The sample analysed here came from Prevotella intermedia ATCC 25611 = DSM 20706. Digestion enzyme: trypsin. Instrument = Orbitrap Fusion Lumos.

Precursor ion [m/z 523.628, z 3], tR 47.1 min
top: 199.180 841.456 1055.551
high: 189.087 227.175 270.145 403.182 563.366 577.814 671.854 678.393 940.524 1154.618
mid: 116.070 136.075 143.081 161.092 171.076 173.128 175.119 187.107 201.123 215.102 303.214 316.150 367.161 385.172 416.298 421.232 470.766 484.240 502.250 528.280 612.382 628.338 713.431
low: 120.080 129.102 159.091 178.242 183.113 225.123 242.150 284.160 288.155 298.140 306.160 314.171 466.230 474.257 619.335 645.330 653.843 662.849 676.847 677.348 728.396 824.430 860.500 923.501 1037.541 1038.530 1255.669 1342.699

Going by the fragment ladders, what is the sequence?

The precursor m/z of 523.628 at charge 3+ translates to a neutral mass of 1567.862 Da.

The y series goes from the C-terminus, and its starting value is water plus a proton (19.018):
y1 175.119: +156.101 = R
y2 303.214: +128.095 = K
y3 416.298: +113.084 = L/I
y4 563.366: +147.068 = F
y5 678.393: +115.027 = D
y6 841.456: +163.063 = Y
y7 940.524: +99.068 = V
y8 1055.551: +115.027 = D
y9 1154.618: +99.067 = V
y10 1255.669: +101.051 = T
y11 1342.699: +87.030 = S
What is left from the last y ion to MH+: 226.17 = a gap consistent with L/I + L/I

That gives [gap 226.17]STVDVYDFLKR; these steps do not settle the rest. Any L could be I.

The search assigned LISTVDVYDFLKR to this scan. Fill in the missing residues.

226.17 = LI (calculated 226.168)
The peptide's calculated mass is 1567.861 Da.

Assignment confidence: 0.99
Annotation: 199.180 [a(2)]; 841.456 [y(6)]; 1055.551 [y(8)]; 940.524 [y(7)]; 678.393 [y(5)]; 189.087 [internal-ST]; 671.854 [y(11)²⁺]; 563.366 [y(4)]; 403.182 [internal-STVD]; 1154.618 [y(9)]; 577.814 [y(9)²⁺]; 227.175 [b(2)]; 270.145 [internal-STV-H2O]; 175.119 [y(1)]; 528.280 [y(8)²⁺]; 173.128 [internal-IS-CO]; 161.092 [internal-ST-CO]; 171.076 [internal-ST-H2O]; 470.766 [y(7)²⁺]; 215.102 [internal-VD]; 316.150 [internal-TVD]; 187.107 [internal-VD-CO]; 421.232 [y(6)²⁺]; 416.298 [y(3)]; 136.075 [Imm-Y]; 628.338 [y(10)²⁺]; 201.123 [internal-IS]; 303.214 [y(2)]; 662.849 [y(11)-H2O²⁺]; 314.171 [internal-VDV]; 728.396 [y(12)²⁺]; 288.155 [internal-STV]; 1038.530 [y(8)-NH3]; 824.430 [y(6)-NH3]; 1037.541 [y(8)-H2O]; 183.113 [internal-IS-H2O]; 120.080 [Imm-F]; 1255.669 [y(10)]; 1342.699 [y(11)]; 619.335 [y(10)-H2O²⁺]; 298.140 [internal-TVD-H2O]; 923.501 [y(7)-NH3]